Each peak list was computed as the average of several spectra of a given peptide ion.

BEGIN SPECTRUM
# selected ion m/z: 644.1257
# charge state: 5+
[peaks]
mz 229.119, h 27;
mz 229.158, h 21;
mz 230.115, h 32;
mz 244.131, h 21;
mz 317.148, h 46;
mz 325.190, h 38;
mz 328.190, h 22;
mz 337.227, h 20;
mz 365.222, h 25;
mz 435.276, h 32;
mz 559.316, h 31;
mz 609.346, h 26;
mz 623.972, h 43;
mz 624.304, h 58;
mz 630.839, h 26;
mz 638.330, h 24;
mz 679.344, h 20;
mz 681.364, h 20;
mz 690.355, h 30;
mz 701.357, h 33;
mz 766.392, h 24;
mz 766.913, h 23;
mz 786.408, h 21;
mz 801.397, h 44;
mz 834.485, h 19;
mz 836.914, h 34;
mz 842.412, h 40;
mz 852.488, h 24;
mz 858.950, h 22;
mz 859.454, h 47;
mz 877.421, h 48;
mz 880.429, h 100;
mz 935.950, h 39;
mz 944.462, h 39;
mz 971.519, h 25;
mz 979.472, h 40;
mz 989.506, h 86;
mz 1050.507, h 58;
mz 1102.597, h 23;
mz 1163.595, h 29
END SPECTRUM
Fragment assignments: 229.119 int(DL); 230.115 int(SAA); 435.276 y3; 559.316 b5; 679.344 y5; 690.355 b6; 701.357 y11²⁺; 801.397 y13²⁺; 836.914 y14²⁺; 842.412 y6; 880.429 y15²⁺; 935.950 y16-NH3²⁺; 944.462 y16²⁺; 979.472 y7; 989.506 b9; 1050.507 y8; 1102.597 b10; 1163.595 y9
Ranked matches: {"KSLTEMADLLNLQSAAETHLAHYEDFIR": 0.99}
PTMs: none; Calculated mass: 3215.5921 Da; Matched intensity: 53%; Bonds covered: 15 of 27; Order not shown by the fragments: K1-E5, A7-L9, N11-L12, A16-E17, T18-H19, E24-D25, F26-R28

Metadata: In terms of species, the sample is from Escherichia coli. How were the ions fragmented? By HCD.